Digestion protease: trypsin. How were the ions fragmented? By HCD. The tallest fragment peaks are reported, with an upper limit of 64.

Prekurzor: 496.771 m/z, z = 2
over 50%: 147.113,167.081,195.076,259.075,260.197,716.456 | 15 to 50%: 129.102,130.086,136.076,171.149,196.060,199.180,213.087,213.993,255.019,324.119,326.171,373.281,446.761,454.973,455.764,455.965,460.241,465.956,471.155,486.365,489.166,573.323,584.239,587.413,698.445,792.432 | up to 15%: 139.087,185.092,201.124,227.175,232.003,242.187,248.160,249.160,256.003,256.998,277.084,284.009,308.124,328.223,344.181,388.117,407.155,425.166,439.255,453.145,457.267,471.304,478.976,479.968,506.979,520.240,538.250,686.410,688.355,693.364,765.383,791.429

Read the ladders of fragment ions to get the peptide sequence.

A precursor at m/z 496.771 with charge 2+ means a neutral mass of 991.527 Da.

y ions: C-terminus first, starting mass water plus a proton (19.018):
y1 147.113: +128.095 = K
y2 260.197: +113.084 = L/I
y3 373.281: +113.084 = L/I
y4 486.365: +113.084 = L/I
y5 587.413: +101.048 = T
y6 716.456: +129.043 = E
Step from the final y ion to the whole peptide (MH+): 276.08 = a gap that could be E + M(+15.99)

Combined: {276.08}ETLLLK. These steps give only the mass of each gap. I and L are not distinguished.

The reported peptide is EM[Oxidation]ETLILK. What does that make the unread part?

EM[Oxidation] weighs 276.078, for the gap of 276.08.
The whole peptide comes to 991.526 Da, against 991.527 measured.

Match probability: 0.99
Annotated peaks: 129.102 (y1-H2O), 130.086 (y1-NH3), 147.113 (y1), 213.087 (b2-CH4SO), 242.187 (y2-H2O), 259.075 (b2-H2O), 260.197 (y2), 277.084 (b2), 326.171 (ETL-H2O internal), 328.223 (TLI internal), 344.181 (ETL internal), 373.281 (y3), 388.117 (b3-H2O), 457.267 (ETLI internal), 486.365 (y4), 489.166 (b4-H2O), 587.413 (y5), 698.445 (y6-H2O), 716.456 (y6)